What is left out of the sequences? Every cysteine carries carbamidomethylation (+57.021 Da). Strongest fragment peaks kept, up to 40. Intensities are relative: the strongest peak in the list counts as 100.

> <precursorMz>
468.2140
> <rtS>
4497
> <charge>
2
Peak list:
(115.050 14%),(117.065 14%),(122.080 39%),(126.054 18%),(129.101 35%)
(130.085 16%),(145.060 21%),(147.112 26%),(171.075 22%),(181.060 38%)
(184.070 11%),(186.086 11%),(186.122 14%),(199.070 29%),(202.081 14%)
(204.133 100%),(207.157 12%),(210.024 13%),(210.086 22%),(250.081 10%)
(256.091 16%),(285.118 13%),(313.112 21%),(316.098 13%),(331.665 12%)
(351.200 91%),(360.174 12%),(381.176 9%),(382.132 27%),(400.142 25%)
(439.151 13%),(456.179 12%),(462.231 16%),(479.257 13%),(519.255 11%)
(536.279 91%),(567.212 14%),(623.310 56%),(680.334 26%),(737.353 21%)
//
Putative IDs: {"[Gln->pyro-Glu]-QSGGSGQFGK": "confident"}
Molecular formula: C39H58N12O15; Theoretical neutral mass: 934.4145 Da; Error: -1.1 ppm; Bond coverage: 8 of 9; Source protein: Elongation factor G 2 (fusA2, Q9KPM5); Position in protein: 497-506; Precursor neutral mass: 934.413 Da
What each peak is:
204.133 y2
351.200 y3
536.279 y5
623.310 y6
181.060 b2-H2O
129.101 y1-H2O
199.070 b2
382.132 b5-H2O
680.334 y7
147.112 y1
400.142 b5
171.075 a2
313.112 b4
145.060 internal SG
737.353 y8
256.091 b3
130.085 y1-NH3
462.231 y4-NH3
186.122 y2-H2O
567.212 b7-H2O
202.081 internal SGG
117.065 internal SG-CO
115.050 internal GG
439.151 b6-H2O
479.257 y4
285.118 a4
360.174 y8-H2O²⁺
331.665 y7-H2O²⁺
184.070 internal SGG-H2O
519.255 y5-NH3
186.086 internal GQ

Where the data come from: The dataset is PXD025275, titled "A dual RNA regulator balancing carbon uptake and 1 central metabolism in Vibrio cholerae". The analysed material came from Vibrio cholerae O1 biovar El Tor str. N16961. Sample conditions: material: cell lysate immunoprecipitate; genotype: wild type with SPA-tagged vcdP over-expression plasmid; treatment: anti-FLAG pull-down; medium: LB; time: mid-log phase. Protein digestion was performed with trypsin. Recorded with HCD fragmentation (instrument: Q Exactive Plus).